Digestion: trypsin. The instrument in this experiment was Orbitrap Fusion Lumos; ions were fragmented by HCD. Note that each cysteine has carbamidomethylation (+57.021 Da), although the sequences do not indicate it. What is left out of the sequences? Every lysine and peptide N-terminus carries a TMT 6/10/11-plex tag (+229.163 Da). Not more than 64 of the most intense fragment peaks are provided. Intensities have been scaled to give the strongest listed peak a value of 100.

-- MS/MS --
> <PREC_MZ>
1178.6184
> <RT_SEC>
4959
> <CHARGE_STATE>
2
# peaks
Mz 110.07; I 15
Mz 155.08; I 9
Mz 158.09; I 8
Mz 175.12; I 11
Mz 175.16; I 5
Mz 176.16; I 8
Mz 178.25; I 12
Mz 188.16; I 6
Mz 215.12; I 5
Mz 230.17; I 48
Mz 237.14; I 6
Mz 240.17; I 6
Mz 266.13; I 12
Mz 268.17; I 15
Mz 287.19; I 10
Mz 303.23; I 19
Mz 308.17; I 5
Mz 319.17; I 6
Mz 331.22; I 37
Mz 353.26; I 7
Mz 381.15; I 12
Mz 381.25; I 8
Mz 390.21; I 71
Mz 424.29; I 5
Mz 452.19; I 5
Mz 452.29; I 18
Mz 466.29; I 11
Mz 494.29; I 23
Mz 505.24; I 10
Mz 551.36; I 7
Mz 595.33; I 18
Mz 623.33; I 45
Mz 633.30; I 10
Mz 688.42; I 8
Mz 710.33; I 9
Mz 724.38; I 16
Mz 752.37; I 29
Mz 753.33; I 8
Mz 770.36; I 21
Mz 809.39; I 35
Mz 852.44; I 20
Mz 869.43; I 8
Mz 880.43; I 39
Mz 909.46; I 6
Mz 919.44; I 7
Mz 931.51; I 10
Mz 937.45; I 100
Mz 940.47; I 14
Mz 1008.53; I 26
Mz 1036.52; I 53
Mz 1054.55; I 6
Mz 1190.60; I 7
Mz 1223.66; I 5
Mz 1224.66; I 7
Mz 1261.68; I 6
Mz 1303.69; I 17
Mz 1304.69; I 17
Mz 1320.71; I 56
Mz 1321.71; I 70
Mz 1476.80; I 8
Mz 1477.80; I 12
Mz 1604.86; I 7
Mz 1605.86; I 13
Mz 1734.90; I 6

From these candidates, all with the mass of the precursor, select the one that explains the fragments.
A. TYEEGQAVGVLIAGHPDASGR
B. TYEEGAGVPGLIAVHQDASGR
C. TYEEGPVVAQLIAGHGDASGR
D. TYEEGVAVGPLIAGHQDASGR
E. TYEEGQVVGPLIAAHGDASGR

Option B. How many b and y ions match? 11 for A, 22 for B, 12 for C, 12 for D and 14 for E.

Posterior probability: 99%
Peak identities: 175.12: y_1+ +R, 319.17: y_3+ +SG, 390.21: y_4+ +A, 505.24: y_5+ +D, 633.30: y_6+ +Q, 770.36: y_7+ +H, 869.43: y_8+ +V, 940.47: y_9+ +A, 1223.66: y_12+ +GLI, 1320.71: y_13+ +P, 1476.80: y_15+ +GV, 1604.86: y_17+ +GA, 331.22: b_1+ +T, 494.29: b_2+ +Y, 623.33: b_3+ +E, 752.37: b_4+ +E, 809.39: b_5+ +G, 880.43: b_6+ +A, 937.45: b_7+ +G, 1036.52: b_8+ +V, 1190.60: b_10+ +PG, 1303.69: b_11+ +L, 158.09: y_1-NH3+, 215.12: y_2-NH3+, 753.33: y_7-NH3+, 919.44: b_7-H2O+, 303.23: a_1+, 466.29: a_2+, 595.33: a_3+, 724.38: a_4+, 852.44: a_6+, 909.46: a_7+, 1008.53: a_8+, 155.08: internal-PG, 237.14: internal-VH, 266.13: internal-HQ, 268.17: internal-PGL, 308.17: internal-AVH, 381.15: internal-HQD, 381.25: internal-PGLI, 452.19: internal-HQDA, 452.29: internal-PGLIA, 551.36: internal-PGLIAV, 110.07: immonium H, 230.17: whole tag, 1224.66: y_12+ iso1, 1304.69: b_11+ iso1, 1321.71: y_13+ iso1, 1477.80: y_15+ iso1